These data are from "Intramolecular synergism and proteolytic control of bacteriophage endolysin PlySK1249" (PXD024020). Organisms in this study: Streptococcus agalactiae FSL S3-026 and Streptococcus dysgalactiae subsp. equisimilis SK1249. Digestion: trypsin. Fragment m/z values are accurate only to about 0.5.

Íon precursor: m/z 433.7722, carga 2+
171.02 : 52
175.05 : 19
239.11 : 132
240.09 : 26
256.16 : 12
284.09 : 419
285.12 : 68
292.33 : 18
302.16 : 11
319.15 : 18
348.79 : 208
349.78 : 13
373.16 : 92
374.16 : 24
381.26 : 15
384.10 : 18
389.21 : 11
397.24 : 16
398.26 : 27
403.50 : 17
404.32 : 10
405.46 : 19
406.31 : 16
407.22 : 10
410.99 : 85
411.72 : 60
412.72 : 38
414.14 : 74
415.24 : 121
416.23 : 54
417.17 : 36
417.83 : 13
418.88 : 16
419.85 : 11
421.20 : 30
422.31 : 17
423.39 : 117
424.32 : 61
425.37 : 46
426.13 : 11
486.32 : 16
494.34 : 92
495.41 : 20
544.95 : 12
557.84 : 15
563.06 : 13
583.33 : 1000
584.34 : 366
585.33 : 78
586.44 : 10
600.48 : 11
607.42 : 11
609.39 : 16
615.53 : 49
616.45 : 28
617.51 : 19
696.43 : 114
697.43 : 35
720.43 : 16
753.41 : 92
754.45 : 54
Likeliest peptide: IGLPIPEK [almost certain, 99%]
Bonds covered: 4 of 7
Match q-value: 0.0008
Explained peaks: 373.16: y3 | 583.33: y5 | 696.43: y6 | 348.79: y6^2 | 753.41: y7 | 171.02: b2 | 284.09: b3 | 494.34: b5 | 374.16: y3 M+1 | 495.41: b5 M+1 | 584.34: y5 M+1 | 697.43: y6 M+1 | 754.45: y7 M+1